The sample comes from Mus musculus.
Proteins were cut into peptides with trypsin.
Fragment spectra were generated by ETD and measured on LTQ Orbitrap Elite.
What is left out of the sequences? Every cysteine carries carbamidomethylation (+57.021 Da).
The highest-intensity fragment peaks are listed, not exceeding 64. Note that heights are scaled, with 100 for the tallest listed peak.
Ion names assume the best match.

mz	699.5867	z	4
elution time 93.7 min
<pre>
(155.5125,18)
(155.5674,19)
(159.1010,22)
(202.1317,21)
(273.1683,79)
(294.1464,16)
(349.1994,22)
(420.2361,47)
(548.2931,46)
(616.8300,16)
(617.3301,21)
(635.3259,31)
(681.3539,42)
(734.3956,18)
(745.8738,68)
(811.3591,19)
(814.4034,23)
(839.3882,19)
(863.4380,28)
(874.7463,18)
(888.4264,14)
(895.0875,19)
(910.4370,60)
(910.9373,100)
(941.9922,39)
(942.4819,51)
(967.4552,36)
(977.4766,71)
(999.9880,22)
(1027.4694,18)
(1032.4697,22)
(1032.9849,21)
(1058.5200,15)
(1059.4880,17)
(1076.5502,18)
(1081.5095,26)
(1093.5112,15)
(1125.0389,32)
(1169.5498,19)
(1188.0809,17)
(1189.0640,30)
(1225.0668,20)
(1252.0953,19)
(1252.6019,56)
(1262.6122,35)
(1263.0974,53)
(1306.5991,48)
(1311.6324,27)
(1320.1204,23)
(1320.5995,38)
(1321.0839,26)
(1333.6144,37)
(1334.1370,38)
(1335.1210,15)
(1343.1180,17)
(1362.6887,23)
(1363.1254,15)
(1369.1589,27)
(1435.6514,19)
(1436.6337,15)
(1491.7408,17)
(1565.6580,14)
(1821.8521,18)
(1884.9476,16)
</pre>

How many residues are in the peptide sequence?
The peptide is 24 residues long.

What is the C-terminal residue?
Lysine, symbol K.

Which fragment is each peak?
z2 202.1317; z3 273.1683; z4 420.2361; z5 548.2931; z6 635.3259; z7 734.3956; z8 863.4380; z9 977.4766; z10 1076.5502; z11++ 616.8300; z12++ 681.3539; z13++ 745.8738; z14++ 814.4034; z17++ 941.9922; z22++ 1252.0953; c2 294.1464; c8 1027.4694; c10 1169.5498; c11 1306.5991; c12 1435.6514; c15++ 910.4370; c16++ 967.4552; c18++ 1081.5095; c19++ 1125.0389; c20++ 1189.0640; c21++ 1262.6122; c23++ 1333.6144; z13+H 1491.7408; z11++ 13C 617.3301; c15++ 13C 910.9373

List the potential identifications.
FEEFQTDLAAHEERVNEVSQFAAK (99%)

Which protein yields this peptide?
Spectrin alpha chain, non-erythrocytic 1 (Sptan1, P16546), residues 191 to 214.

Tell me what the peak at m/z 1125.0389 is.
m/z 1125.0389 corresponds to c19++, i.e. the first 19 residues (FEEFQTDLAAHEERVNEVS), charge 2+.

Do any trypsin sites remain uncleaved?
1 in total, after R14.

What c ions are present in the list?
c2, c8, c10, c11, c12, c15, c16, c18, c19, c20, c21 and c23.